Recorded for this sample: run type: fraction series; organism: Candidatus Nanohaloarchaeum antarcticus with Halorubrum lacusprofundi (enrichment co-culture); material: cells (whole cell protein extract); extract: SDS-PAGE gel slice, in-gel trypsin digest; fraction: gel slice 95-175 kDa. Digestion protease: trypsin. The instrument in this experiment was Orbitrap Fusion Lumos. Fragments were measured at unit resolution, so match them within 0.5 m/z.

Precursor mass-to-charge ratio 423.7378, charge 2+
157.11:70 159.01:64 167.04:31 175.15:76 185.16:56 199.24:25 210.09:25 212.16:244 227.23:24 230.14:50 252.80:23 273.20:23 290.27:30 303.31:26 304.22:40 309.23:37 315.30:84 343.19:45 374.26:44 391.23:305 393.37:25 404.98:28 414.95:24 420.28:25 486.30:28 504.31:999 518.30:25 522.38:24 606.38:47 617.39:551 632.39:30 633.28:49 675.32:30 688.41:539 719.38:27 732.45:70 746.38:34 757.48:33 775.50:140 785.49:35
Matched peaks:
  175.15 y1
  290.27 y2
  391.23 y3
  504.31 y4
  617.39 y5
  309.23 y5++
  688.41 y6
  775.50 y7
  159.01 b2
  230.14 b3
  343.19 b4
  157.11 y1-H2O
  273.20 y2-NH3
  374.26 y3-NH3
  486.30 y4-H2O
  757.48 y7-H2O
  212.16 b3-H2O
  315.30 a4
Possible identities:
#1 ASAIITDR (99%)
Calculated mass: 845.4607 Da | Precursor error: +0.4 ppm | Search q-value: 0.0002 | Observed mass: 845.461 Da